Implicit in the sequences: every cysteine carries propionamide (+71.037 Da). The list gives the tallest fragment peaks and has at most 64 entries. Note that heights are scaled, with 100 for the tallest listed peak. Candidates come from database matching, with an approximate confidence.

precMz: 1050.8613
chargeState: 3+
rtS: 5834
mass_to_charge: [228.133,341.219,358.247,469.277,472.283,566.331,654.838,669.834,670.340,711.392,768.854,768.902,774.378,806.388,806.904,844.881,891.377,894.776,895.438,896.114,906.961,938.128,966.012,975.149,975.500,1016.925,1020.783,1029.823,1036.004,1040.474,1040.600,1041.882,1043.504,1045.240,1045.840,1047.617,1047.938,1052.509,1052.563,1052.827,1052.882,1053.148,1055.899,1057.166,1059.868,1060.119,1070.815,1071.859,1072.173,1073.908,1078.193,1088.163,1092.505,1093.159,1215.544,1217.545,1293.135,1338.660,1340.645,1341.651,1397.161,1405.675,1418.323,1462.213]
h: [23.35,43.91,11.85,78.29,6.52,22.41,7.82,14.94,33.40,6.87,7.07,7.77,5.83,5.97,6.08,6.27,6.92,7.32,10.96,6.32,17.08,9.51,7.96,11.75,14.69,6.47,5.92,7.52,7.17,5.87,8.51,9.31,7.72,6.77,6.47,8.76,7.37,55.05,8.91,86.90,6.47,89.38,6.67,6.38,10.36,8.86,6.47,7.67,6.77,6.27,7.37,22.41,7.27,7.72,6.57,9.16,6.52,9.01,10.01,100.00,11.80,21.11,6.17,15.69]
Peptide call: NIIQPPSCVLHYYNVPLCVTEETFTK (60%)
Peak annotations: {"228.13": "b2", "341.22": "b3", "469.28": "b4", "566.33": "b5", "669.83": "y11++", "906.96": "b15++", "975.15": "y24+++", "1293.14": "y21++", "1338.66": "y11", "1341.65": "y22++", "1397.16": "y23-NH3++", "1405.68": "y23++", "1462.21": "y24++"}

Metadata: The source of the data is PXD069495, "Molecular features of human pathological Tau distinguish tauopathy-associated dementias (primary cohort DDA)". The sample derives from Homo sapiens. Conditions of this sample: material: cerebral cortex; clinical group: chronic traumatic encephalopathy; extract: sarkosyl-insoluble fraction. The enzyme used for digestion was trypsin. The mass spectrometer used for acquisition was timsTOF Pro.